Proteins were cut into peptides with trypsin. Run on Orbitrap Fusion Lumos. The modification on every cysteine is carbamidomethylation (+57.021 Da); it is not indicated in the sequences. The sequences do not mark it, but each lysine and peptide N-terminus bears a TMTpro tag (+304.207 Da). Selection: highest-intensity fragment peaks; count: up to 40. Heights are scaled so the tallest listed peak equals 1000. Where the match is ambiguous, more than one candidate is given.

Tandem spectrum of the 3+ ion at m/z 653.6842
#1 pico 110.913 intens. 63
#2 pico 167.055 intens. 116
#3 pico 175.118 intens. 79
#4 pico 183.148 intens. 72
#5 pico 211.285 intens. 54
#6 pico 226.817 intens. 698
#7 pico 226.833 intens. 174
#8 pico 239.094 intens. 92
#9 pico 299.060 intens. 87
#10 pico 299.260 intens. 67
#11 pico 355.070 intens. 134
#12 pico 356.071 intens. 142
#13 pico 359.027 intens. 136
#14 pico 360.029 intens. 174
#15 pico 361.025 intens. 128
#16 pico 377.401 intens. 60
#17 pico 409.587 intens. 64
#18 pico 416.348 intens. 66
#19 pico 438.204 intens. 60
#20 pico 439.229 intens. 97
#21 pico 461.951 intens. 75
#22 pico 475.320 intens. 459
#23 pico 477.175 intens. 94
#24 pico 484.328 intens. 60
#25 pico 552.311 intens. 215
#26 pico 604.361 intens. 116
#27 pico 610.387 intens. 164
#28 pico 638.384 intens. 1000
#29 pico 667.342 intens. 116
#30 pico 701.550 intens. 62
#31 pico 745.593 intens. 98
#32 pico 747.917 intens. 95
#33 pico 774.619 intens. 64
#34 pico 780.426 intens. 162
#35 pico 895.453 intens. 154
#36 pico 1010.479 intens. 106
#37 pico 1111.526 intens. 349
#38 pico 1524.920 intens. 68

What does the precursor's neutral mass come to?
The neutral mass is 1958.031 Da, from (m/z − 1.00728) × 3.

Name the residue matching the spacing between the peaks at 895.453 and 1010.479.
Gap of 115.026 observed, consistent with residue mass 115.027 for aspartate (D).

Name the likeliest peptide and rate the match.
LGYPITDDLDIYTR
Confidence: 0.99

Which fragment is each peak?
175.118 y1; 439.229 y3; 552.311 y4; 667.342 y5; 780.426 y6; 895.453 y7; 1010.479 y8; 1111.526 y9; 475.320 b2; 638.384 b3; 610.387 a3